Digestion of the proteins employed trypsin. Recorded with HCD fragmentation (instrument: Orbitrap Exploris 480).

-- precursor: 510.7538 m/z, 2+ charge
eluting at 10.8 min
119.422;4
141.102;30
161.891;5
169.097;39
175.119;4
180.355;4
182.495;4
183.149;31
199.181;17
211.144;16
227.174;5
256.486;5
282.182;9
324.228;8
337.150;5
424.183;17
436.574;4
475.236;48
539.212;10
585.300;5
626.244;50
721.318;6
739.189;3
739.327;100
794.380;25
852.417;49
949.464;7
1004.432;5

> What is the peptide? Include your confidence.
1) APILSDSSCK, very high, 99%

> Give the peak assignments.
337.150: y3
424.183: y4
539.212: y5
626.244: y6
739.327: y7
852.417: y8
949.464: y9
475.236: y9++
169.097: b2
282.182: b3
721.318: y7-H2O
141.102: a2
183.149: internal PI-CO
199.181: internal IL-CO
211.144: internal PI
227.174: internal IL
324.228: internal PIL

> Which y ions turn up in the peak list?
y3, y4, y5, y6, y7, y8 and y9.